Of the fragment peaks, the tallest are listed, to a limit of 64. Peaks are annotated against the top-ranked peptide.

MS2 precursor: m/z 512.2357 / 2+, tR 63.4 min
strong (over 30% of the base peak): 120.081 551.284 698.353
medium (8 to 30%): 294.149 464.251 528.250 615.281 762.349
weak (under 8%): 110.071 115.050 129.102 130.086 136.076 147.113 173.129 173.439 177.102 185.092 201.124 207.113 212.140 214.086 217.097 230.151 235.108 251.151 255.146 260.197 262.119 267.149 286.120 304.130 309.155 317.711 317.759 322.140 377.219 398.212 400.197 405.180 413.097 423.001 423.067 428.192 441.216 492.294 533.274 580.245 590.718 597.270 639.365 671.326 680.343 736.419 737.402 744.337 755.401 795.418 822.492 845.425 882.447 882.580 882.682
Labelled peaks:
m/z 147.113: y1
m/z 294.149: y2
m/z 441.216: y3
m/z 528.250: y4
m/z 615.281: y5
m/z 762.349: y6
m/z 115.050: b2
m/z 262.119: b3
m/z 129.102: y1-H2O
m/z 130.086: y1-NH3
m/z 230.151: y2-CH4SO
m/z 377.219: y3-CH4SO
m/z 464.251: y4-CH4SO
m/z 551.284: y5-CH4SO
m/z 597.270: y5-H2O
m/z 698.353: y6-CH4SO
m/z 744.337: y6-H2O
m/z 845.425: y7-CH4SO
m/z 207.113: internal-FS-CO
m/z 217.097: internal-FS-H2O
m/z 235.108: internal-FS
m/z 304.130: internal-FSS-H2O
m/z 322.140: internal-FSS
m/z 120.081: imm. F
Ranked matches:
1) GGFFSSFM[Oxidation]K [99%]
PTMs: oxidation on M8
Calculated mass: 1022.4532 Da
Explained intensity: 78%
Cleavages seen: 7 of 8
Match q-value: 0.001
Observed mass: 1022.457 Da

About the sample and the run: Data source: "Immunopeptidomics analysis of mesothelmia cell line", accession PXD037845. Species: Homo sapiens. Digestion protocol: none (no protease). Tandem mass spectra were obtained on Orbitrap Fusion.